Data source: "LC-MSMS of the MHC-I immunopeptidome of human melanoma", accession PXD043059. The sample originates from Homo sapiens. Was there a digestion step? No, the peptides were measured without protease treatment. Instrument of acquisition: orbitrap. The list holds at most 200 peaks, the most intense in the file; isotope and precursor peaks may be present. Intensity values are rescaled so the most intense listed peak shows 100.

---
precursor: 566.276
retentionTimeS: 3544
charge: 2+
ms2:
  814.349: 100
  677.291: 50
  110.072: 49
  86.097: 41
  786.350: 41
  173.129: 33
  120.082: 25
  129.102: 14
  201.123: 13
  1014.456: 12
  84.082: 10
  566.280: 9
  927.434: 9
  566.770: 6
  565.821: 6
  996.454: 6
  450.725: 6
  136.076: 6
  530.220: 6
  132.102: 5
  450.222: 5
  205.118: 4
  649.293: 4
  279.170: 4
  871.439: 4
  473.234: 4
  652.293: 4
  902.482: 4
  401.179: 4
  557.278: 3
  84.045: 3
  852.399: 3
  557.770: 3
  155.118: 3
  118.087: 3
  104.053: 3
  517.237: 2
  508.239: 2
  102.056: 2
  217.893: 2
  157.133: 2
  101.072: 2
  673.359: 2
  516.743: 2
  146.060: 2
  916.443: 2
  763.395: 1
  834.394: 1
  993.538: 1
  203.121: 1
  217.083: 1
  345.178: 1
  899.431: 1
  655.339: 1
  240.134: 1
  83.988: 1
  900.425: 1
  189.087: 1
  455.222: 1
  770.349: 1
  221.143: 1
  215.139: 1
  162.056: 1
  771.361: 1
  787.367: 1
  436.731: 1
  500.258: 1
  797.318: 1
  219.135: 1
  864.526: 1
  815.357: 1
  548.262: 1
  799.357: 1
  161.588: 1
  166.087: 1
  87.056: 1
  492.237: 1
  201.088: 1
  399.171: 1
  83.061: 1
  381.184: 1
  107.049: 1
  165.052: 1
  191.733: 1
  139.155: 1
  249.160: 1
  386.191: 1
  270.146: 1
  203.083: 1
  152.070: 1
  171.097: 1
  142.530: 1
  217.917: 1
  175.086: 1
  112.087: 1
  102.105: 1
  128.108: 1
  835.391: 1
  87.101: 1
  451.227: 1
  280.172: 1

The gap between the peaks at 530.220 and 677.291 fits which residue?
The difference is 147.071, which corresponds to phenylalanine (F), residue mass 147.068.

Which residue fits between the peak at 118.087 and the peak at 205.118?
Spacing 87.031 -> serine (S), residue mass 87.032.

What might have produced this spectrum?
#1 REDEFHISV | 0.99

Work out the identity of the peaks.
imm E-H2O 84.05 | imm L/I 86.10 | imm L/I M+1 87.10 | imm E 102.06 | imm H 110.07 | imm R-NH3 112.09 | y(1) 118.09 | imm F 120.08 | IS-CO internal 173.13 | IS internal 201.12 | y(2) 205.12 | b(3) 401.18 | b(4) 530.22 | precursor^2+ 566.28 | a(5) 649.29 | b(5) 677.29 | a(6) 786.35 | b(6)-NH3 797.32 | b(6) 814.35 | b(6) M+1 815.36 | b(7) 927.43 | b(8)-H2O 996.45 | b(8) 1014.46